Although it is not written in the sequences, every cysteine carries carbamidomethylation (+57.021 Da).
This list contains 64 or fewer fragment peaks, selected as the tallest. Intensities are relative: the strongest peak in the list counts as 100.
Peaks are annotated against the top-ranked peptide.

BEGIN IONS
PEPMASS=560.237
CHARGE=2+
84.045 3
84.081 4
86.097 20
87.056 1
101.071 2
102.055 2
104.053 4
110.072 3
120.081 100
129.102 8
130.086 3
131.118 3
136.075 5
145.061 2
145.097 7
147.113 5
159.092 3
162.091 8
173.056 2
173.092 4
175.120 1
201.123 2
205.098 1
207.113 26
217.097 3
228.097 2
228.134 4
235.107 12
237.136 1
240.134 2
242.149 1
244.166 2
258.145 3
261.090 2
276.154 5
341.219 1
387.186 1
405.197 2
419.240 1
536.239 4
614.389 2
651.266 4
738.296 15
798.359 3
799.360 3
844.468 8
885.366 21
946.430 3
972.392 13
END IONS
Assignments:
84.05 imm. E-H2O
84.08 imm. K-NH3
102.06 imm. E
104.05 imm. M
120.08 imm. F
129.10 y(1)-H2O+
130.09 y(1)-NH3+
147.11 y(1)+
207.11 a(2)+
217.10 b(2)-H2O+
235.11 b(2)+
258.15 y(2)-H2O+
261.09 int. ME
276.15 y(2)+
387.19 y(3)-H2O+
405.20 y(3)+
536.24 y(4)+
651.27 y(5)+
738.30 y(6)+
885.37 y(7)+
972.39 y(8)+
Best candidate: FSFSDMEEK - firm, 99%
Mods: none
Matched intensity: 71%
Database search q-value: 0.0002
Taxon: Nematostella vectensis

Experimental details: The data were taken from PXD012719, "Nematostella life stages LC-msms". Species of origin: Nematostella vectensis. The digest was prepared with trypsin. The experiment used Q Exactive as its mass spectrometer. Fragment m/z values are singly charged equivalents where a charge could be assigned, and as recorded otherwise.